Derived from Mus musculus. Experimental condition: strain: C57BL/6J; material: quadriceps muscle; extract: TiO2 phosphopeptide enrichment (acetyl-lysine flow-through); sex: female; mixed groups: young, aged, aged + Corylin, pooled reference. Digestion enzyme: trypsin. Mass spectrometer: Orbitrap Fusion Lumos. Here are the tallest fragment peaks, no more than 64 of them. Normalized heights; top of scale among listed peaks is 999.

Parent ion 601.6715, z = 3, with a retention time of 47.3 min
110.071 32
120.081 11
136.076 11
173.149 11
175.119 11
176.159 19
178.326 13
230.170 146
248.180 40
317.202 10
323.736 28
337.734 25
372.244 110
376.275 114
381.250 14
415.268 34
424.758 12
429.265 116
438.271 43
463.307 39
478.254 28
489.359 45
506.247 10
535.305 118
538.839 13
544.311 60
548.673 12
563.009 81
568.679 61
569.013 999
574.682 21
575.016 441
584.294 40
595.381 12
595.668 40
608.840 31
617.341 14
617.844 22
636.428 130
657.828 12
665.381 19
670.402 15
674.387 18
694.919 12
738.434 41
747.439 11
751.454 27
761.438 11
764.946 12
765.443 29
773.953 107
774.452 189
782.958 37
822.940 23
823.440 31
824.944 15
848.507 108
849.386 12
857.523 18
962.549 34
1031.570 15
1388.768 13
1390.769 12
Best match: (+229.16)-SK(+229.16)S(+79.97)NPDFLK(+229.16)
Chance of being right: 99%
Mods: a TMT 6/10/11-plex tag on the N-terminus, a TMT 6/10/11-plex tag on K2, phosphorylation on S3 and a TMT 6/10/11-plex tag on K9; Theoretical neutral mass: 1801.9948 Da; Share of listed intensity explained: 59%; Source protein: Myosin phosphatase Rho-interacting protein (Mprip, P97434); Position in protein: 990-998; Organism: Mus musculus; Precursor neutral mass: 1801.993 Da
Matched peaks: 569.013 = parent-H3PO4^3 | 230.170 = tag ion | 636.428 = y(3) | 535.305 = b(6)-H3PO4^2 | 429.265 = b(4)-H3PO4^2 | 376.275 = y(1) | 372.244 = b(3)-H3PO4^2 | 848.507 = y(5) | 489.359 = y(2) | 584.294 = b(6)^2 | 595.668 = parent-H2O^3 | 962.549 = y(6) | 608.840 = b(7)-H3PO4^2 | 823.440 = b(3)-H2O | 478.254 = b(4)^2 | 751.454 = y(4) | 337.734 = b(2)^2 | 665.381 = b(8)-H3PO4^2 | 857.523 = b(4)-H3PO4 | 1031.570 = y(7)-H3PO4 | 424.758 = y(5)^2 | 694.919 = y(8)-H3PO4^2 | 657.828 = b(7)^2 | 120.081 = Imm-F | 317.202 = b(1)